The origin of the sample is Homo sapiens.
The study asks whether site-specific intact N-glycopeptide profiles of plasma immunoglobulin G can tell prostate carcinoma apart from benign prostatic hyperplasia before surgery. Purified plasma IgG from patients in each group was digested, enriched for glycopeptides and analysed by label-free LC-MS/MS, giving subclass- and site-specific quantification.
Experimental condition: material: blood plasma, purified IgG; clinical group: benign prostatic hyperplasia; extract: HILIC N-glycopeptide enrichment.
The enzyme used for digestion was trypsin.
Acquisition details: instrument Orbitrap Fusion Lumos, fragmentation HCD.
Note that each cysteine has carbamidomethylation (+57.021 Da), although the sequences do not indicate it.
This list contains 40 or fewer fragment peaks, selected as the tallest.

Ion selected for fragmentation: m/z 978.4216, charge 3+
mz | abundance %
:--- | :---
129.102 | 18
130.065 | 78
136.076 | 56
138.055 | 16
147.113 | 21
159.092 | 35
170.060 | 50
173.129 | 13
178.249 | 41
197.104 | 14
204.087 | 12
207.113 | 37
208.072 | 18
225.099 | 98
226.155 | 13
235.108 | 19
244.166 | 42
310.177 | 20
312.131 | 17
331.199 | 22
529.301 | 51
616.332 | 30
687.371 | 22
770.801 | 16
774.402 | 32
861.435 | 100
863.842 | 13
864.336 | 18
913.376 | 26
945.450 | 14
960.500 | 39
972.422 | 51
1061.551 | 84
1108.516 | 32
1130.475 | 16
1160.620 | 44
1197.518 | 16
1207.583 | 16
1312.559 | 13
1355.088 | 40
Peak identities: 147.113 -> y1 +K, 310.177 -> y2 +Y, 945.450 -> y7, 1108.516 -> y8 +Y, 1207.583 -> y9 +V, 1355.088 -> y22^2+, 225.099 -> b2 +SH, 312.131 -> b3 +S, 770.801 -> b14^2+, 863.842 -> b15^2+ +W, 913.376 -> b16^2+ +V, 129.102 -> y1-18, 197.104 -> a2, 972.422 -> prec-18^3+, 136.076 -> immonium Y, 159.092 -> immonium W
Top hit: SHSTQTLTCNSDGEWVYNTFCIYK with a sodium ion in place of a proton (+21.982 Da) (unlocalised)
Chance of being right: 40%
Observed mass: 2932.243 Da